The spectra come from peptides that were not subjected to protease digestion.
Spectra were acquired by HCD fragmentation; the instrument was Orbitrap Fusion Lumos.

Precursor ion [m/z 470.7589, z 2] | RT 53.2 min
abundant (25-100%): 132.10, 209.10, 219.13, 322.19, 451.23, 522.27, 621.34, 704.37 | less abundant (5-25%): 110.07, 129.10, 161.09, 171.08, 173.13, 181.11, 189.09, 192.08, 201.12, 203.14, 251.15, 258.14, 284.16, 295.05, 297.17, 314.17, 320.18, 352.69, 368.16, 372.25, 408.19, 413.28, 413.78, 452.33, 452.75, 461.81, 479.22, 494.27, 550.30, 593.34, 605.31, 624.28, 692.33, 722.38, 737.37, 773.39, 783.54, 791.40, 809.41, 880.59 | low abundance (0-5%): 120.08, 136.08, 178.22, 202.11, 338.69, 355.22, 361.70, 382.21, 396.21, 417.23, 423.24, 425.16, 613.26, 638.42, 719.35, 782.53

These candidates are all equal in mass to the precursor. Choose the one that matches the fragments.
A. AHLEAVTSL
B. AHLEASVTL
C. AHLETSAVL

Answer: A
Per candidate, the matched b and y ions number 11 for A, 6 for B and 5 for C.

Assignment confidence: 99%
Marked peaks: [(110.07, "imm H"), (132.10, "y1"), (161.09, "internal TS-CO"), (171.08, "internal TS-H2O"), (181.11, "a2"), (189.09, "internal TS"), (201.12, "y2-H2O"), (209.10, "b2"), (219.13, "y2"), (251.15, "internal HL"), (314.17, "internal LEA"), (320.18, "y3"), (322.19, "b3"), (352.69, "b7-H2O^2"), (361.70, "b7^2"), (396.21, "b8-H2O^2"), (423.24, "a4"), (451.23, "b4"), (494.27, "a5"), (522.27, "b5"), (593.34, "a6"), (621.34, "b6"), (704.37, "b7-H2O"), (722.38, "b7"), (791.40, "b8-H2O"), (809.41, "b8")]